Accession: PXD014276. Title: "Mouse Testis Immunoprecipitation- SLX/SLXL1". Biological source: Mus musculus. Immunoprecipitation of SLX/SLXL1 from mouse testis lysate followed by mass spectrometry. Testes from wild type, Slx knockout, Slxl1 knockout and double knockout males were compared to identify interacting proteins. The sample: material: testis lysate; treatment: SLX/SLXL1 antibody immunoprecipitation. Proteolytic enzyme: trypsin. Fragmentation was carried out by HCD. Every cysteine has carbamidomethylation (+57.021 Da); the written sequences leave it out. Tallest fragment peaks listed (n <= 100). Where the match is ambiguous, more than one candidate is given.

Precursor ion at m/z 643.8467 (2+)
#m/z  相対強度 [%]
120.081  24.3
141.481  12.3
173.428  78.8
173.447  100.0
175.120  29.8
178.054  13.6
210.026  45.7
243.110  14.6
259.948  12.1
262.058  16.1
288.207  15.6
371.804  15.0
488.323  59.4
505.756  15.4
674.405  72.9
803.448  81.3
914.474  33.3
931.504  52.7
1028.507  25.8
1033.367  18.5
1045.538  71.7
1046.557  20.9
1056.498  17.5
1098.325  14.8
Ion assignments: 175.120 is y1 +R, 288.207 is y2 +I, 488.323 is y4 +SL, 674.405 is y5 +W, 803.448 is y6 +E, 931.504 is y7 +Q, 1045.538 is y8 +N, 914.474 is y7-NH3, 1028.507 is y8-NH3, 243.110 is internal NQ
Best candidate: AGLNQEWSLIR
Confidence: confident, 99%
Formula: C57H91N17O17
Error: +0.7 ppm
Protein: Phosphorylase b kinase regulatory subunit alpha, liver isoform (Phka2, Q8BWJ3)
Location: 814-824
Order not fixed by the main ion series: A1-L3, S8-L9